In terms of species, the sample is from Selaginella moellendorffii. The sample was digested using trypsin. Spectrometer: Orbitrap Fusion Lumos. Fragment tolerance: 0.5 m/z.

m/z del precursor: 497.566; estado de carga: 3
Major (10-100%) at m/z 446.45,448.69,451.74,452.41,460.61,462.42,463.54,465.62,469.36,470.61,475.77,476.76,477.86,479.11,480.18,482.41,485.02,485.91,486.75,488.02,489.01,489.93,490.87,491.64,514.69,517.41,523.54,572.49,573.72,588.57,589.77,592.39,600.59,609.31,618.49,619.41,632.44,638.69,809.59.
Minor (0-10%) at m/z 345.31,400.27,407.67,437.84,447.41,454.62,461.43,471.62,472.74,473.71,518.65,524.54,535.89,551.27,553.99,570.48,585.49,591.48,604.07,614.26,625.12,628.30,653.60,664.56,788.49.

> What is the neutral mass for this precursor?
It is 1489.676 Da, since (m/z − 1.00728) × 3 gives that value.

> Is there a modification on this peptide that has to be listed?
Negative.

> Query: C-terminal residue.
Arginine (R)

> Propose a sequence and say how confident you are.
RDESDANDAATAVR
Probability correct: 99%

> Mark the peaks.
345.31 = y(3), 446.45 = y(4), 517.41 = y(5), 588.57 = y(6), 788.49 = b(7), 452.41 = b(8) 2+, 488.02 = b(9) 2+, 523.54 = b(10) 2+, 609.31 = b(12) 2+, 570.48 = y(6)-H2O, 400.27 = y(8)-H2O 2+, 447.41 = y(4) M+1

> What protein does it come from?
Nudix hydrolase domain-containing protein (SELMODRAFT_134820, D8T991), residues 79 to 92 (other genes whose proteins hold it: 1).

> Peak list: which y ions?
y3, y4, y5 and y6.

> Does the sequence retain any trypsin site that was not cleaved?
1 in total, after R1.